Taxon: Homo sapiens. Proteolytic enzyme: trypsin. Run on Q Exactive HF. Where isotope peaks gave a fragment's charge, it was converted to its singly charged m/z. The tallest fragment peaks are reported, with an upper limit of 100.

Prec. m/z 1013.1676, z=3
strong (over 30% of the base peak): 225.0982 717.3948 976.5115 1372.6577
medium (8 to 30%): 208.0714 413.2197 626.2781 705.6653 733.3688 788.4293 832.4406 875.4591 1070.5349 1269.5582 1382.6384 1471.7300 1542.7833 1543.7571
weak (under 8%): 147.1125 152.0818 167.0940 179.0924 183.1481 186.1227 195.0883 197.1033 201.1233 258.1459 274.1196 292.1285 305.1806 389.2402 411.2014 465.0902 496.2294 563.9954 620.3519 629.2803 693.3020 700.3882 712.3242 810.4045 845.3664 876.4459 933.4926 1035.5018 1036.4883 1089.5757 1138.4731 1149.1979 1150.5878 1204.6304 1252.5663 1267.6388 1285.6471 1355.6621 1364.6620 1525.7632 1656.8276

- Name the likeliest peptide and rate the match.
  1. SHPSESLDTDSLLIAVSSQHTVNTELEK, 0.99

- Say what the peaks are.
  225.0982 → b_2
976.5115 → y_18-NH3 2+
1372.6577 → y_12
1542.7833 → y_14
1070.5349 → y_9
1269.5582 → b_12
1382.6384 → b_13
626.2781 → b_12-H2O 2+
733.3688 → y_6
1471.7300 → y_13
832.4406 → y_7
147.1125 → y_1
197.1033 → a_2
933.4926 → y_8
1355.6621 → y_12-NH3
1525.7632 → y_14-NH3
1285.6471 → y_11
258.1459 → y_2-H2O
629.2803 → internal-PSESLD
1138.4731 → b_11-H2O
1267.6388 → y_11-H2O
1150.5878 → y_21 2+
201.1233 → internal-SL
876.4459 → y_16-NH3 2+
389.2402 → y_3